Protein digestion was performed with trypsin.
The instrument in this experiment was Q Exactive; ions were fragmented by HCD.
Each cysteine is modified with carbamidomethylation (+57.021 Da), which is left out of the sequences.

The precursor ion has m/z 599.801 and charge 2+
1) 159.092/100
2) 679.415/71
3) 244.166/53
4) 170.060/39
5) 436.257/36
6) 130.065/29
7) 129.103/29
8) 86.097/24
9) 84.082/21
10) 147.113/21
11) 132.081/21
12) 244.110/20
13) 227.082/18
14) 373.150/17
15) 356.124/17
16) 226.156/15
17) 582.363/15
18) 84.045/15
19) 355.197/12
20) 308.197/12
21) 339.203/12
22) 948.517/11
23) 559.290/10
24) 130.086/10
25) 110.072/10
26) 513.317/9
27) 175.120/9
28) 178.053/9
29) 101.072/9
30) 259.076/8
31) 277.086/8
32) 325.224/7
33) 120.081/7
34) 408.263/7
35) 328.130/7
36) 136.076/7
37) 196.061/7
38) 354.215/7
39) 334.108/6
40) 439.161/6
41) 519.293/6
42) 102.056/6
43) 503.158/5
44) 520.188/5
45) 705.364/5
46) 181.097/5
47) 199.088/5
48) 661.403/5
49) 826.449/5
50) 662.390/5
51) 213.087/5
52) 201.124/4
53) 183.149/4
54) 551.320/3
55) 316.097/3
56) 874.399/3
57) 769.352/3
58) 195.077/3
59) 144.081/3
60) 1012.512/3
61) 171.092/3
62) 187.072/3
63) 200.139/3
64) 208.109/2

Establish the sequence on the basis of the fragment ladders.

At charge 2+, a precursor m/z of 599.801 gives a neutral mass of 1197.587 Da.

y series, C-terminal end first, starting from the mass of water plus a proton (19.018):
y1 147.113: +128.095 = K
y2 244.166: +97.053 = P
y 582.363: +338.197 = a gap (residues unknown)
y 679.415: +97.052 = P
y 826.449: +147.034 = M(+15.99)
y 1012.512: +186.063 = a gap that could be W, or A + D, or E + G
MH+ - last y ion: 186.08 = W

The b ladder begins at 1.007 (a proton) and is read from the N-terminus:
b2 244.110: +243.103 = a gap that could be D + K, or D + Q, or E + N, or G + W
b3 373.150: +129.040 = E
b4 520.188: +147.038 = M(+15.99)

The complement of y 1012.512 lies 57.02 from b 244.110: G

These singly charged ions give only part of the sequence: WGEM[Oxidation]P[338.197]PK.

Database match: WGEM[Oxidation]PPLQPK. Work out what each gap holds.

PLQ weighs 338.195, for the gap of 338.197.
Peptide mass: 1197.585 Da (calculated).

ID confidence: confident, 99%
Assigned peaks:
147.113 → y1 +K
244.166 → y2 +P
582.363 → y5 +PLQ
679.415 → y6 +P
826.449 → y7 +M[Oxidation]
1012.512 → y9 +GE
244.110 → b2 +WG
373.150 → b3 +E
520.188 → b4 +M[Oxidation]
129.103 → y1-H2O
130.086 → y1-NH3
226.156 → y2-H2O
354.215 → y3-H2O
355.197 → y3-NH3
662.390 → y6-NH3
948.517 → y9-CH4SO
187.072 → int. GE
259.076 → int. EM[Oxidation]-H2O
277.086 → int. EM[Oxidation]
308.197 → int. PPL
316.097 → int. GEM[Oxidation]-H2O
334.108 → int. GEM[Oxidation]
339.203 → int. PLQ
436.257 → int. PPLQ
84.045 → immonium E-H2O
84.082 → immonium K-NH3
86.097 → immonium L/I
101.072 → immonium Q
102.056 → immonium E
159.092 → immonium W